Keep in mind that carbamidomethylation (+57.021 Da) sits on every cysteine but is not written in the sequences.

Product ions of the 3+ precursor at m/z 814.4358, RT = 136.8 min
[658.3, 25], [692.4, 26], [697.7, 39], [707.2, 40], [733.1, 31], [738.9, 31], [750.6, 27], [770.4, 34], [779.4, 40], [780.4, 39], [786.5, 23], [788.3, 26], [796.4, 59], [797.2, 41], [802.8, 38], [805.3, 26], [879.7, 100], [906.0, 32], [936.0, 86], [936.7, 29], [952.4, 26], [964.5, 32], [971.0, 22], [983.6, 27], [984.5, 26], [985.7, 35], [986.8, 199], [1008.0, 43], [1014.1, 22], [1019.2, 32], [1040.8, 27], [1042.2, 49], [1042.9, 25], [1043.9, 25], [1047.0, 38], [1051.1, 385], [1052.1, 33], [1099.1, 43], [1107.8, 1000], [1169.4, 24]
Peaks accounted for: 750.6 y12++, 936.0 y15++, 986.8 y16++, 1051.1 y17++, 1107.8 y18++, 879.7 y14++ or b15-H2O++
Sequence: NIIETIEETLIIQQHGR(+10)EER(+10), 0.90
Mods: a heavy SILAC label on R17 and a heavy SILAC label on R20
Formula: C91[13C]12H173N23[15N]8O36
Theoretical neutral mass: 2440.2825 Da
Precursor mass error: +1.3 ppm
Explained intensity: 62%
Backbone bonds with an ion: 5 of 19
Protein match: TelA-like protein SAV1406 (SAV1406, P60107)
Protein's organism: Staphylococcus aureus
Precursor neutral mass: 2440.286 Da

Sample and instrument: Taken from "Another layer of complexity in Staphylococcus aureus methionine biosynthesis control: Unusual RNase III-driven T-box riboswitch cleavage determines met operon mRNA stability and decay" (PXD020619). The analysed material came from Staphylococcus aureus subsp. aureus str. Newman. Enzyme: trypsin. The fragments were produced by CID. Expect fragment mass errors of up to 0.5 m/z.